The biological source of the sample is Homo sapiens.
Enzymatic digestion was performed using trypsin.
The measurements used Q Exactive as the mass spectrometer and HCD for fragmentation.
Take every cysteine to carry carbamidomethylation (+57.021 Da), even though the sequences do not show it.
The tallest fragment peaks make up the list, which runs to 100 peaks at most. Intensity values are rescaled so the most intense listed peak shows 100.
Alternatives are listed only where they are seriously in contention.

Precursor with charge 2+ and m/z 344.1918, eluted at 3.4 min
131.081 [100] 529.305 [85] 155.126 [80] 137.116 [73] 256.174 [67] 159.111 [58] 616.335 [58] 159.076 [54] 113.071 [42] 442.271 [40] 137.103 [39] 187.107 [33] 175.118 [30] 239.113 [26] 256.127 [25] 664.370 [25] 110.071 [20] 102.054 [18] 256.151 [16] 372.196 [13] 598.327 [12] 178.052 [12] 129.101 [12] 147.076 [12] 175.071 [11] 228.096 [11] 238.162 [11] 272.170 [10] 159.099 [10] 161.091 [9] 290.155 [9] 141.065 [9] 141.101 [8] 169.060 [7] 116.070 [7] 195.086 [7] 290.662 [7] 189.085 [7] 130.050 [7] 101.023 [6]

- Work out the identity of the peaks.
  a2+: 131.081
y5+: 529.305
y1+: 155.126
y1-H2O+: 137.116
y2+: 256.174
internal SV-CO: 159.111
y6+: 616.335
b2+: 159.076
y4+: 442.271
internal SV: 187.107
y5-H2O++: 256.151
y6-H2O+: 598.327
internal SS-CO: 147.076
internal SS: 175.071
b3-H2O+: 228.096
y2-H2O+: 238.162
internal ST-CO: 161.091
b2-H2O+: 141.065
internal ST: 189.085

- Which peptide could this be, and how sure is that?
  ASSVSTK[Label:13C(6)15N(2)]
Estimated probability: 99%

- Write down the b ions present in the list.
  b2.

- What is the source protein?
  Treacle protein (TCOF1, Q13428), residues 225 to 231; the same sequence is also encoded elsewhere (other genes: 1).

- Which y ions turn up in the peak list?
  y1, y2, y4, y5 and y6.

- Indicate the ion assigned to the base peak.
  The annotation at m/z 131.081 is a2+, which stands for the first 2 residues (AS), charge 1+, minus CO.